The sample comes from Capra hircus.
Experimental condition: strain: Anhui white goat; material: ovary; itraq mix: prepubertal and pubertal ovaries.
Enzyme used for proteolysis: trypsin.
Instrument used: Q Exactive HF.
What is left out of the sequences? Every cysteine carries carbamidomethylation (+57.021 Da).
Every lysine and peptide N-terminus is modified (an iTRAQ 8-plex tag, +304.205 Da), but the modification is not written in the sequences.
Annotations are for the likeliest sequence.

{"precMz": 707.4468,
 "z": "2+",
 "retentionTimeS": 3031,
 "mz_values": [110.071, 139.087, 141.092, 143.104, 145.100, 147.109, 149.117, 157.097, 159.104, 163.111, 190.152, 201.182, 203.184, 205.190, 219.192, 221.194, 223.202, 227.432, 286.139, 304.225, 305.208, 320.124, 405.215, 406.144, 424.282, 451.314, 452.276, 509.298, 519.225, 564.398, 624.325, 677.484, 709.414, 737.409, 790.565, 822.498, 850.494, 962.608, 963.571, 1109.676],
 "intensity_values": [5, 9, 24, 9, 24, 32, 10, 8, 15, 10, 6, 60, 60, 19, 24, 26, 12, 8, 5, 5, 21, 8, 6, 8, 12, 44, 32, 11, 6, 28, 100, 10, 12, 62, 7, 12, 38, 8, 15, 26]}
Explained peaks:
451.314 y1 +K
564.398 y2 +L
677.484 y3 +I
790.565 y4 +L
962.608 y6 +GD
452.276 b1 +F
509.298 b2 +G
624.325 b3 +D
737.409 b4 +L
850.494 b5 +I
963.571 b6 +L
424.282 a1
709.414 a4
822.498 a5
286.139 GDL internal
305.208 intact tag
Assignment: FGDLILK
ID confidence: weak, 50%
Close rivals: FGDLLLK (weak, 50%)
The sequence fits with Ile and with Leu.